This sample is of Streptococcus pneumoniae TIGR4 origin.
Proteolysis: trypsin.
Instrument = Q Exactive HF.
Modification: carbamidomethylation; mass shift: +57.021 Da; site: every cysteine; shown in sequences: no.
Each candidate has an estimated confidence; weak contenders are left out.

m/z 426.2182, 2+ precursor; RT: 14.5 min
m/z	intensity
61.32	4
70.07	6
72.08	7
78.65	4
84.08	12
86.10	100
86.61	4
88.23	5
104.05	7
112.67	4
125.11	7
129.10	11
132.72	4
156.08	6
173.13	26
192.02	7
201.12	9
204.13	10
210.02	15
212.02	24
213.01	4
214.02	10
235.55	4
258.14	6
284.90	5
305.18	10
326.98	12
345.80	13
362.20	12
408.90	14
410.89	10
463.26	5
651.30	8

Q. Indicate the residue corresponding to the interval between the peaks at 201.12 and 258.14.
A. For a gap of 57.02, the match is glycine (G), with residue mass 57.02.

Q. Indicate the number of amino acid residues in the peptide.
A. It contains 9 residues.

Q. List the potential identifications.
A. LSGMTGTGK
How sure: 98%

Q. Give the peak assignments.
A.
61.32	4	?
70.07	6	?
72.08	7	?
78.65	4	?
84.08	12	imm. K-NH3
86.10	100	imm. L/I
86.61	4	?
88.23	5	?
104.05	7	imm. M
112.67	4	?
125.11	7	?
129.10	11	y1-H2O
132.72	4	?
156.08	6	?
173.13	26	a2
192.02	7	?
201.12	9	b2
204.13	10	y2
210.02	15	?
212.02	24	?
213.01	4	?
214.02	10	?
235.55	4	?
258.14	6	b3
284.90	5	?
305.18	10	y3
326.98	12	?
345.80	13	?
362.20	12	y4
408.90	14	?
410.89	10	?
463.26	5	?
651.30	8	y7

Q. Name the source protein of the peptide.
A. Protein translocase subunit SecA 1 (secA1, Q97PD6), residues 368 to 376; number of other genes with the same peptide: 1.

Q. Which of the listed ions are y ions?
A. y2, y3, y4 and y7.

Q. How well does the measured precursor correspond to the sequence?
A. The expected m/z is 426.2182, making the error 0.0 ppm.